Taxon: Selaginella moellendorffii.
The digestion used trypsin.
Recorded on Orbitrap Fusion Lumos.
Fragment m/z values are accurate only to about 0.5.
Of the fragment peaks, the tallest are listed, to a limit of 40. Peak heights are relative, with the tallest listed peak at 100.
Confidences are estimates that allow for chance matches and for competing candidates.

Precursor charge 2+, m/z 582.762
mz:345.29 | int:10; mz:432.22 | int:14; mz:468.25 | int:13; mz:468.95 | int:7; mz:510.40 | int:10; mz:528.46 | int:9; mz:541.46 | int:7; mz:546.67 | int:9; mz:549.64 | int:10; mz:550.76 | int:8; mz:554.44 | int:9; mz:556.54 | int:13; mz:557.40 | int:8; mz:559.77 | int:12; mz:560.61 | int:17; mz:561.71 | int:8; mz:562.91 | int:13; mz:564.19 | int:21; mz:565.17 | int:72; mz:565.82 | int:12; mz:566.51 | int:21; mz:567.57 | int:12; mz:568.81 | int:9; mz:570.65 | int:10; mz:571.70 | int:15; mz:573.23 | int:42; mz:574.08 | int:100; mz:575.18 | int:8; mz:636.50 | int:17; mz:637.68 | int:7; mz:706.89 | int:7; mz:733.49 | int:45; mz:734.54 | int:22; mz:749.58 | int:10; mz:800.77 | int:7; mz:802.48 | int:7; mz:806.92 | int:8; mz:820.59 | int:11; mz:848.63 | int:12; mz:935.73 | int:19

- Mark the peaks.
  y3+ = 345.29 | b5+ or y4+ = 432.22 | y11++ = 554.44 | parent-H2O++ = 574.08 | y6+ = 636.50 | y6+ isotope = 637.68 | y7+ = 733.49 | y7+ isotope = 734.54 | b9-H2O+ = 802.48 | b9+ = 820.59 | y8+ = 848.63 | y9+ = 935.73

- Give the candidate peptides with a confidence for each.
  1. GDGSDPFGSPTK	very strong

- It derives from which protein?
  Xylose isomerase (SELMODRAFT_161472, D8T6H4), residues 96 to 107 (shared; other genes: 1).

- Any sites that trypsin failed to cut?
  Zero.

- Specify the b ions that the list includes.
  b9.